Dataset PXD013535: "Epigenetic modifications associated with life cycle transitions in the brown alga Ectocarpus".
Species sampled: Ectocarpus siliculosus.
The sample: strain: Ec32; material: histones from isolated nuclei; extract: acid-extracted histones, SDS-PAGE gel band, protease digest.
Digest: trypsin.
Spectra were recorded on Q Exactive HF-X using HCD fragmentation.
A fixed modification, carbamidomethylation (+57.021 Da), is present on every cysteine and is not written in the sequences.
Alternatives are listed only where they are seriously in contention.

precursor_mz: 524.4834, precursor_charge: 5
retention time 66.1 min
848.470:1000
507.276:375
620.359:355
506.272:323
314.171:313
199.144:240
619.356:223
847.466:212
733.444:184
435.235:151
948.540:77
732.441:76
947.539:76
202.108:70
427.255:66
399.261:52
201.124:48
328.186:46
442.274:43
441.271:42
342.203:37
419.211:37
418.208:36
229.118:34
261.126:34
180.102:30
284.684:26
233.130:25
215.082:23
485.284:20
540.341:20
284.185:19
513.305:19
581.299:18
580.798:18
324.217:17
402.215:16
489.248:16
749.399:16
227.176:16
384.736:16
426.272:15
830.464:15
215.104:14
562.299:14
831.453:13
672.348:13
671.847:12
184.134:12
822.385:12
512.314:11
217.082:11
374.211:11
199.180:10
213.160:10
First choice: LM(+15.99)LPGELAKHAVSEGTKAVTKFTSS - about even, 60%; another sequence or form - about even, 40%
Measured neutral mass: 2617.381 Da
Identified fragments: 671.847 -> y13 2+, 261.126 -> b2, 374.211 -> b3, 485.284 -> b9 2+, 233.130 -> a2, 672.348 -> y13 2+ 13C
Likely co-fragmented peptide: VVDLLAPYR (2+, m/z 523.31): 199.144 -> b2, 314.171 -> b3, 427.255 -> b4, 435.235 -> y3, 506.272 -> y4, 540.341 -> b5, 619.356 -> y5, 732.441 -> y6, 847.466 -> y7